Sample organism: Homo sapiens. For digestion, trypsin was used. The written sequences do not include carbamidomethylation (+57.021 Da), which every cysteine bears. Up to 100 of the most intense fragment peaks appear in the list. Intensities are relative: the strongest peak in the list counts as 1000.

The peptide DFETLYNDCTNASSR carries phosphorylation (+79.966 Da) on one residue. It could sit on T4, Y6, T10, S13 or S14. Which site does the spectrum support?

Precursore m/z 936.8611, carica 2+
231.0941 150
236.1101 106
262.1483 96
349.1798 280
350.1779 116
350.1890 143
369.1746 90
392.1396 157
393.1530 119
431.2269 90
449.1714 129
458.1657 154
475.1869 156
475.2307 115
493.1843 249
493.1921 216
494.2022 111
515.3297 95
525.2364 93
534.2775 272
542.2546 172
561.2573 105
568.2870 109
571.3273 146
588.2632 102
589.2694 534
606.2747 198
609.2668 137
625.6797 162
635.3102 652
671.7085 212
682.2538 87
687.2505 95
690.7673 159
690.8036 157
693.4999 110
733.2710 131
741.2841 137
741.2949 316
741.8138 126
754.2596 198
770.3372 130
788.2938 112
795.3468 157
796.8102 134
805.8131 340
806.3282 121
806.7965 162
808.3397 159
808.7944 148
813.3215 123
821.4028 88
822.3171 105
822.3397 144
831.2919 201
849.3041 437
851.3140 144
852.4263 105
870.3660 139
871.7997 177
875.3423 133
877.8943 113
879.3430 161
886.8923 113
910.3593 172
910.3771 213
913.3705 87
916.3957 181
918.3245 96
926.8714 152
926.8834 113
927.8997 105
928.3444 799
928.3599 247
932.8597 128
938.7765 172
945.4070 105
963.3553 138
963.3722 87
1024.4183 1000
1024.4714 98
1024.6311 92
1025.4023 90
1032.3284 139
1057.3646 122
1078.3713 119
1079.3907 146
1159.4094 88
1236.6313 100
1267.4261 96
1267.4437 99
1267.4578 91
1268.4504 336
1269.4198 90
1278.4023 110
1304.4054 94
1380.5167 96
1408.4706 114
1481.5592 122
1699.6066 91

Fits Y6, not T4: b4 at 493.1921, b5 at 606.2747 and y11^2+ at 690.7673. Looking at y6 at 635.3102, b6 at 849.3041 and y9 at 1024.4183, the match is with Y6, not with T10. Fits Y6, not S13: y6 at 635.3102, b6 at 849.3041 and y9 at 1024.4183. The location is Y6: DFETLY[+79.9663]NDCTNASSR.

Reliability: high, 99%
Peak annotations: y9 1024.4183, p-NH3^2+ 928.3444, y6 635.3102, b6 849.3041, y13^2+ 805.8131, y12^2+ 741.2949, y3 349.1798, b4 493.1921, y8 910.3771, b6-H2O 831.2919, b5 606.2747, y14^2+ 879.3430, y11^2+ 690.7673, b3 392.1396, y7 795.3468, b4-H2O 475.1869, internal-TLY[+79.9663] 458.1657, b7 963.3553, y13-H2O^2+ 796.8102, y12 1481.5592, b8 1078.3713, b5-H2O 588.2632, y10 1267.4437, y11 1380.5167, y2 262.1483, y11-NH3^2+ 682.2538